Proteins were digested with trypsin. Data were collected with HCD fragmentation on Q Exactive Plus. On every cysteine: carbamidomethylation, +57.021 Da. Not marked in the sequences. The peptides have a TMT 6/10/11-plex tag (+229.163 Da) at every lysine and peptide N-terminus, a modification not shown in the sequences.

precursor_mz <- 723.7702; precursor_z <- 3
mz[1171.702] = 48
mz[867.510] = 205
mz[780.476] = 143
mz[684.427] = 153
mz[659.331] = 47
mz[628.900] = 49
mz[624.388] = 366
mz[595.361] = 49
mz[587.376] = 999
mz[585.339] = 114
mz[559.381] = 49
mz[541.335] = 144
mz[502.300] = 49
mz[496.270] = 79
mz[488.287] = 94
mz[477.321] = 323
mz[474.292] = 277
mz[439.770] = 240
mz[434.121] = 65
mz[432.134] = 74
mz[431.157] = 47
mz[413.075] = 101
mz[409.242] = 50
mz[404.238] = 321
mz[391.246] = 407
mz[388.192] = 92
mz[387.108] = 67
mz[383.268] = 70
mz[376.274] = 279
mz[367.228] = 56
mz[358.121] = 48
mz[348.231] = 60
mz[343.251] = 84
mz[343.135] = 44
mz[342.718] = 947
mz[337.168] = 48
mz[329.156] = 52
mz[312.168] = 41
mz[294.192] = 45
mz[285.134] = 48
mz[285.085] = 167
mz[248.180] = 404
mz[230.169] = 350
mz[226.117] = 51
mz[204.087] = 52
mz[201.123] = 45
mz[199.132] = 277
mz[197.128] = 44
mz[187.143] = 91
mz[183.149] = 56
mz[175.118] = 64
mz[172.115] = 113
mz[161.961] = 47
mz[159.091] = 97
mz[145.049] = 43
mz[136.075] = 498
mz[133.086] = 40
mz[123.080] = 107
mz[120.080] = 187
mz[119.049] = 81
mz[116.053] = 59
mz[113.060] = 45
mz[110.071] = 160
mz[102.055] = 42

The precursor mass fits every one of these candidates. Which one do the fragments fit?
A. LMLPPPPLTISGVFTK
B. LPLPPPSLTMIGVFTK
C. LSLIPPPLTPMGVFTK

LMLPPPPLTISGVFTK, option A. Matches (b and y ions) = 9 for A, 5 for B and 5 for C.

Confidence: 0.99
Assigned peaks: {"b_3": 587.376, "y_3": 624.388, "tag ion": 230.169, "y_2": 477.321, "y_1": 376.274, "b_2": 474.292, "y_6": 867.510, "Imm-F": 120.080, "b_4": 684.427, "y_5": 780.476, "b_1": 343.251, "PPLT internal": 409.242, "PPPPL internal": 502.300, "a_3": 559.381, "b_9-H2O": 1171.702}